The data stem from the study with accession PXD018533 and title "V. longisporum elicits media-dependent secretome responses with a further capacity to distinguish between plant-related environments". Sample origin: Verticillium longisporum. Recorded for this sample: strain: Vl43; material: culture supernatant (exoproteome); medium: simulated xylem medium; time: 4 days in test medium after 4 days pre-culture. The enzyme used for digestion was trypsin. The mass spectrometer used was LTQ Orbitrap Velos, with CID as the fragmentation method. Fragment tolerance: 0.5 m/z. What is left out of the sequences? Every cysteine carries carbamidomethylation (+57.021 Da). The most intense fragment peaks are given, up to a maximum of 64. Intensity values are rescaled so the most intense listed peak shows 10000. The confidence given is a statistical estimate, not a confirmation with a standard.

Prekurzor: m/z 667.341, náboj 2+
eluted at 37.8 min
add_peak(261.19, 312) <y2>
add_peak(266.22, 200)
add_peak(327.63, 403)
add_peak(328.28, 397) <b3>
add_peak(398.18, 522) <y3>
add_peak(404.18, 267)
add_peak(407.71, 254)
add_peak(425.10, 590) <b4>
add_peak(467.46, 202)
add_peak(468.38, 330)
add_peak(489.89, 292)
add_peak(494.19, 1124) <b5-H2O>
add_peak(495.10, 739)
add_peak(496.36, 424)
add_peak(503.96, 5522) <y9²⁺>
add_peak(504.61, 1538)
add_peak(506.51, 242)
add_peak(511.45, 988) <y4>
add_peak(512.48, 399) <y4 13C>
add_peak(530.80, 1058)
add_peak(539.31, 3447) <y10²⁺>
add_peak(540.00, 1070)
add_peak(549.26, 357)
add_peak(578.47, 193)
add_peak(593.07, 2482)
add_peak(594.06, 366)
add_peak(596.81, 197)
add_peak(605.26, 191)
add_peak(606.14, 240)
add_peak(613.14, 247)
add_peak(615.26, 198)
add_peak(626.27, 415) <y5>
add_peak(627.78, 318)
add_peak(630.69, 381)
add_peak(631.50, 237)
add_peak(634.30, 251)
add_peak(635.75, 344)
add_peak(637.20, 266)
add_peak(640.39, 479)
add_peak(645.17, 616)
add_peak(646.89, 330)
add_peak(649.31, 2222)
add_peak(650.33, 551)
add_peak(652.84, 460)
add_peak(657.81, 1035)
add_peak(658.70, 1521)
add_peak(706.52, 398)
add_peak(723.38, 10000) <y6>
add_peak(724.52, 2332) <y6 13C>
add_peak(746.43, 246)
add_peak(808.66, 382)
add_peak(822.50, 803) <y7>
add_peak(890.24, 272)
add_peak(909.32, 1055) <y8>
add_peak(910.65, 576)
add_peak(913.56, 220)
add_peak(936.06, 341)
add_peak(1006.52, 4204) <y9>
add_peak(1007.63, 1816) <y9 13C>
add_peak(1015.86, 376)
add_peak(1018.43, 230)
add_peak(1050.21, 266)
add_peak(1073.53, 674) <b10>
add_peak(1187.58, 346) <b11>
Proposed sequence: (+27.99)-IDAPSVPDLHNK
Est. probability: 0.90
Mods: formylation on the N-terminus
Theoretical neutral mass: 1332.6674 Da
Bonds covered: 10 of 11
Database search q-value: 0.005
Residues the ladder does not order: I1-D2